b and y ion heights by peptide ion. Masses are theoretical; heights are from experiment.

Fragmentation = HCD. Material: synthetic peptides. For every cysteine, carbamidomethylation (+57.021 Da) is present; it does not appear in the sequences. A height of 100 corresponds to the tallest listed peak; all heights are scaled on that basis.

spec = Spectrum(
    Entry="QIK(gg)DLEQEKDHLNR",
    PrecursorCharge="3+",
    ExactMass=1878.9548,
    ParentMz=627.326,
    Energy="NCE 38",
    peak_mz=np.array([175.1190, 270.1561, 289.1619, 391.7170, 402.2459, 456.2383, 520.2676, 539.3049, 584.7889, 641.3309, 654.3318, 698.8444, 782.4268, 819.9133, 911.4694, 1039.5280, 1168.5706, 1281.6545]),
    intensity=np.array([30, 12, 20, 11, 29, 4, 10, 100, 13, 23, 60, 36, 35, 7, 30, 25, 10, 5]),
    ion=["y1", "y4^2", "y2", "y6^2", "y3", "y7^2", "y8^2", "y4", "y9^2", "y10^2", "y5", "y11^2", "y6", "y12^2", "y7", "y8", "y9", "y10"]
)

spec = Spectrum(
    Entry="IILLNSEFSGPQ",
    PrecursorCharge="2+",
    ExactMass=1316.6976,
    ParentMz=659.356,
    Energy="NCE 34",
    peak_mz=np.array([147.0764, 227.1754, 244.1292, 301.1506, 340.2595, 388.1827, 453.3435, 535.2511, 567.3865, 654.4185, 783.4611]),
    intensity=np.array([19, 43, 100, 30, 23, 12, 3, 6, 2, 1, 1]),
    ion=["y1", "b2", "y2", "y3", "b3", "y4", "b4", "y5", "b5", "b6", "b7"]
)

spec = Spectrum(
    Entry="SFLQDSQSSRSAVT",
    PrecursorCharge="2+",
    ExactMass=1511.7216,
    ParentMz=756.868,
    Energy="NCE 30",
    peak_mz=np.array([120.0655, 219.1339, 235.1077, 348.1918, 476.2504, 533.3042, 568.7702, 583.2758, 591.2773, 612.2862, 620.3362, 639.8179, 647.8047, 697.3389, 707.3682, 835.4268, 893.4000, 922.4589, 1037.4858, 1136.5331, 1165.5443, 1223.5651, 1278.6284, 1294.6022]),
    intensity=np.array([8, 20, 100, 36, 6, 9, 5, 3, 8, 12, 18, 4, 5, 2, 39, 18, 3, 48, 79, 8, 52, 3, 19, 28]),
    ion=["y1", "y2", "b2", "b3", "b4", "y5", "b10^2", "y11^2", "b5", "b11^2", "y6", "y12^2", "b12^2", "b13^2", "y7", "y8", "b8", "y9", "y10", "b10", "y11", "b11", "y12", "b12"]
)

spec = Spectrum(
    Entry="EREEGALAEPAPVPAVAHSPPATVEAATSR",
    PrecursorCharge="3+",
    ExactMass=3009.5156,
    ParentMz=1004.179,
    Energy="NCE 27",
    peak_mz=np.array([550.2908, 662.3362, 831.4339, 912.9656, 956.4816, 985.4585, 1013.5394, 1099.5742, 1153.5483, 1186.6062, 1323.6652, 1349.6696, 1687.8650]),
    intensity=np.array([40, 20, 30, 30, 100, 20, 10, 100, 10, 40, 10, 30, 10]),
    ion=["y11^2", "y13^2", "y17^2", "b18^2", "b19^2", "b9", "y21^2", "y11", "b11", "y12", "y13", "b13", "b17"]
)

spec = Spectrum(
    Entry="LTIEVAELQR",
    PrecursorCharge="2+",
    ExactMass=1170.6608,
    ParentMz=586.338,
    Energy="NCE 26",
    peak_mz=np.array([175.1190, 215.1390, 303.1775, 328.2231, 358.2085, 416.2616, 422.7298, 457.2657, 479.2718, 529.7957, 545.3042, 556.3341, 616.3413, 627.3712, 715.4097, 756.4138, 844.4523, 957.5364, 1058.5841]),
    intensity=np.array([7, 51, 9, 3, 2, 15, 1, 25, 29, 4, 30, 10, 99, 3, 91, 3, 100, 71, 13]),
    ion=["y1", "b2", "y2", "b3", "y6^2", "y3", "y7^2", "b4", "y8^2", "y9^2", "y4", "b5", "y5", "b6", "y6", "b7", "y7", "y8", "y9"]
)

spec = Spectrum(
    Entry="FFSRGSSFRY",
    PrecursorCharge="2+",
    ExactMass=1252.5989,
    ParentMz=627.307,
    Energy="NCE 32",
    peak_mz=np.array([182.0812, 295.1441, 338.1823, 382.1761, 436.7223, 480.2383, 485.2507, 536.7698, 538.2772, 553.7725, 572.2827, 595.2987, 659.3148, 682.3307, 716.3362, 769.3628, 916.4312]),
    intensity=np.array([34, 38, 9, 5, 7, 9, 8, 100, 23, 8, 11, 4, 14, 9, 81, 35, 38]),
    ion=["y1", "b2", "y2", "b3", "y7^2", "y8^2", "y3", "b9^2", "b4", "y9^2", "y4", "b5", "y5", "b6", "y6", "b7", "b8"]
)

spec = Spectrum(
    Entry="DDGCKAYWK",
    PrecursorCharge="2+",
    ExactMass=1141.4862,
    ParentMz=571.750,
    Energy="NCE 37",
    peak_mz=np.array([147.1128, 231.0612, 288.0826, 333.1921, 348.1974, 428.2127, 448.1133, 456.7234, 496.2554, 514.2369, 567.2925, 576.2083, 647.2454, 695.3875, 810.3087, 855.4182, 912.4396, 996.3880, 1027.4666]),
    intensity=np.array([100, 44, 14, 69, 2, 13, 17, 37, 28, 17, 47, 11, 45, 27, 23, 7, 15, 3, 2]),
    ion=["y1", "b2", "b3", "y2", "y5^2", "y6^2", "b4", "y7^2", "y3", "y8^2", "y4", "b5", "b6", "y5", "b7", "y6", "y7", "b8", "y8"]
)

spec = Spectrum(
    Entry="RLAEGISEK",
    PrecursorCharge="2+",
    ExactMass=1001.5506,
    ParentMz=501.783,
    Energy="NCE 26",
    peak_mz=np.array([147.1128, 276.1554, 363.1874, 364.2085, 470.2722, 527.2936, 533.2930, 640.3777, 727.4097, 733.3727, 846.4567, 856.4523]),
    intensity=np.array([61, 23, 36, 4, 28, 19, 18, 48, 46, 4, 5, 100]),
    ion=["y1", "y2", "y3", "b7^2", "b4", "b5", "y5", "b6", "b7", "y7", "y8", "b8"]
)

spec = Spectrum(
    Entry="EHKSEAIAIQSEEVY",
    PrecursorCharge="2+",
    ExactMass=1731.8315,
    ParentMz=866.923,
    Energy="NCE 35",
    peak_mz=np.array([182.0812, 267.1088, 281.1496, 395.2037, 398.2034, 433.7220, 482.2358, 490.2640, 554.2933, 597.8093, 611.2784, 662.3306, 682.3155, 726.8519, 754.3254, 795.3995, 866.4366, 979.5208, 1107.5793, 1323.6539, 1452.6965]),
    intensity=np.array([38, 47, 28, 15, 6, 24, 9, 14, 10, 9, 12, 6, 30, 7, 2, 40, 100, 45, 14, 5, 3]),
    ion=["y1", "b2", "y2", "b3", "b7^2", "b8^2", "b4", "b9^2", "b10^2", "b11^2", "b5", "b12^2", "b6", "b13^2", "y6", "b7", "b8", "b9", "b10", "b12", "b13"]
)

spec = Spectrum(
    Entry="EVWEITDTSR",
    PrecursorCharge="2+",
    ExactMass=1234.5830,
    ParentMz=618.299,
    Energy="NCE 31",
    peak_mz=np.array([175.1190, 229.1183, 262.1510, 363.1987, 415.1976, 478.2256, 504.2433, 544.2402, 579.2733, 657.3243, 692.3574, 821.4000, 1007.4792]),
    intensity=np.array([9, 20, 5, 27, 9, 18, 6, 11, 91, 2, 100, 75, 69]),
    ion=["y1", "b2", "y2", "y3", "b3", "y4", "y8^2", "b4", "y5", "b5", "y6", "y7", "y8"]
)

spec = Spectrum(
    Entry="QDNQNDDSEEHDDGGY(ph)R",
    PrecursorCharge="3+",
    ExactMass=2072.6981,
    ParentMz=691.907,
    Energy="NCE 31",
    peak_mz=np.array([175.1190, 244.0928, 358.1357, 450.1558, 475.1701, 514.6771, 532.1915, 579.1984, 622.7144, 647.2185, 680.2279, 737.7413, 762.2454, 794.7628, 899.3043, 915.8136, 973.3270, 1028.3469, 1157.3895]),
    intensity=np.array([5, 15, 23, 35, 6, 15, 46, 14, 56, 27, 90, 59, 38, 100, 26, 33, 7, 9, 7]),
    ion=["y1", "b2", "b3", "y7^2", "y3", "y8^2", "y4", "y9^2", "y10^2", "y5", "y11^2", "y12^2", "y6", "y13^2", "y7", "y15^2", "y16^2", "y8", "y9"]
)